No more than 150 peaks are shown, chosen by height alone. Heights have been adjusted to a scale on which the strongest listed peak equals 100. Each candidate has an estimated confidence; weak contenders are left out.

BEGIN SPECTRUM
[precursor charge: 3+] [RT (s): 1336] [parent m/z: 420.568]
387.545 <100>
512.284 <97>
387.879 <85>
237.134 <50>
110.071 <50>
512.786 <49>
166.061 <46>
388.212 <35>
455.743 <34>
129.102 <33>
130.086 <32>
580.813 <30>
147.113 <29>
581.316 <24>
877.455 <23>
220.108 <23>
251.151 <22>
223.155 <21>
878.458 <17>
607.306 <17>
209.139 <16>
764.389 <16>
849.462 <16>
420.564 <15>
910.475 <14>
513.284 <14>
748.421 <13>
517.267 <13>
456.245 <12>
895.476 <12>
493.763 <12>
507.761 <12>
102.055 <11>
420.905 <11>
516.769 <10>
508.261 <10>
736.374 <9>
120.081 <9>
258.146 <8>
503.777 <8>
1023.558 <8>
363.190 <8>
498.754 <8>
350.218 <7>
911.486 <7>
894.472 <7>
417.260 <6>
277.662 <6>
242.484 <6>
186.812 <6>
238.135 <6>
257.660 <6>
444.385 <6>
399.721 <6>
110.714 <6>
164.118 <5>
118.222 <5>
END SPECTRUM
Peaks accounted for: y1 = 147.113 | y3 = 363.190 | y5 = 607.306 | y7 = 910.475 | y7^2 = 455.743 | y8 = 1023.558 | y8^2 = 512.284 | y9^2 = 580.813 | y9^3 = 387.545 | b2 = 237.134 | b3 = 350.218 | y1-H2O = 129.102 | y1-NH3 = 130.086 | y2-H2O = 258.146 | a2 = 209.139 | p^3 = 420.564 | int. HL-CO = 223.155 | int. HL = 251.151 | int. LFR = 417.260 | immonium E = 102.055 | immonium H = 110.071 | immonium F = 120.081 | b2+i = 238.135 | y9^3+i = 387.879 | y9^3+2i = 388.212 | y7^2+i = 456.245 | y8^2+i = 512.786 | y8^2+2i = 513.284 | y9^2+i = 581.316 | y7+i = 911.486
Best match: VHLFRPFSEK
Match confidence: 0.99
Other possibilities: none found
Modified residues: none
Theoretical neutral mass: 1258.6822 Da
Bonds covered: 6 of 9
Protein's organism: Eubacterium maltosivorans
Stretches of unproven order: F4-R5, P6-F7, S8-E9

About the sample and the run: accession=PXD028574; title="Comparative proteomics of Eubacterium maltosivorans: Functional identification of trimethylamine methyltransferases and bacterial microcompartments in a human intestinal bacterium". The sample comes from Eubacterium maltosivorans. Sample details: material: cells; medium: basal medium with 2.5 g/L peptone and 2.5 g/L yeast extract; treatment: carnitine; dose: 20 mM; time: late exponential phase. Digestion enzyme: trypsin. The instrument was Orbitrap Exploris 480, and the fragmentation method was HCD.